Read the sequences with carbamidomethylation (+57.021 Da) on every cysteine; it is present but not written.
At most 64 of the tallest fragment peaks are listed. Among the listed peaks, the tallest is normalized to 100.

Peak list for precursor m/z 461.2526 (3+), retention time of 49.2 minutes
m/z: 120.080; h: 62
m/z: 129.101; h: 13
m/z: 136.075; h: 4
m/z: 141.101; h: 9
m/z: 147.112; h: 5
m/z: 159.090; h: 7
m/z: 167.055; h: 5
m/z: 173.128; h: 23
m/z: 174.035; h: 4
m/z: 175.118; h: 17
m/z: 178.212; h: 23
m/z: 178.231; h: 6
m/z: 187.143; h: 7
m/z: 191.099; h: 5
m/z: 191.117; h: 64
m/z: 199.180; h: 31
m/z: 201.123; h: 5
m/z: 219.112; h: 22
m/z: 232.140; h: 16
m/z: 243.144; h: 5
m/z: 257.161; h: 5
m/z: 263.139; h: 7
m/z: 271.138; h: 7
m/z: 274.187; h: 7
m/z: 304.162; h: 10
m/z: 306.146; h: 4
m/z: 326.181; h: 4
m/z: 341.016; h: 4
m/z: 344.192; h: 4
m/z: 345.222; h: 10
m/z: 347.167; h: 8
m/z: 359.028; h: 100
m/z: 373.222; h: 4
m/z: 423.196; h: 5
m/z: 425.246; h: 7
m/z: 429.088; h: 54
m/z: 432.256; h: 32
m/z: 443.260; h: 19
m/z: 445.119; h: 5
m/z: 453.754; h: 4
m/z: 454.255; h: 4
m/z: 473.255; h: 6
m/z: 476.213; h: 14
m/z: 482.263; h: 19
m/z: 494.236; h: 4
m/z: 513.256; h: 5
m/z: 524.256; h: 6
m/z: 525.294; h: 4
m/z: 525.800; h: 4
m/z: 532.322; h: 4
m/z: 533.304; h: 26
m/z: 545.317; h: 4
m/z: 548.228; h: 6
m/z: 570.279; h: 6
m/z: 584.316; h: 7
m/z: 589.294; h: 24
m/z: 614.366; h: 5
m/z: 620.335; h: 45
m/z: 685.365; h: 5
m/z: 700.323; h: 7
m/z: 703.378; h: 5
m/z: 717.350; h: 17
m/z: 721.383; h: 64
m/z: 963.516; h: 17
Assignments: 175.118 is y1+ +R; 274.187 is y2+ +V; 345.222 is y3+ +A; 432.256 is y4+ +S; 533.304 is y5+ +T; 620.335 is y6+ +S; 721.383 is y7+ +T; 963.516 is y8+ +K[GG]; 482.263 is y8++; 219.112 is b2+ +AF; 306.146 is b3+ +S; 257.161 is y2-NH3+; 703.378 is y7-H2O+; 473.255 is y8-H2O++; 191.117 is a2+; 173.128 is int. SL-CO; 201.123 is int. SL; 326.181 is int. K[GG]T-H2O; 344.192 is int. K[GG]T; 443.260 is int. SLK[GG]; 120.080 is imm F
Putative peptide: AFSLK[GG]TSTSAVR
P(correct): 99%
Molecular formula: C59H100N18O20; Calculated mass: 1380.7361 Da; Precursor mass error: -0.1 ppm; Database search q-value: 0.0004

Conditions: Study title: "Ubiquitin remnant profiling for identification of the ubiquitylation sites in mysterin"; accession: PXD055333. Biological source: Homo sapiens. Sample conditions: strain: HEK293T; material: cells; genotype: mysterin RING finger and RZ finger mutant (H4014N/H4509A) overexpression; extract: K-ε-GG ubiquitin remnant peptide enrichment. Proteins were cut into peptides with trypsin. Peptides were fragmented with HCD and the spectra were recorded on Orbitrap Fusion Lumos.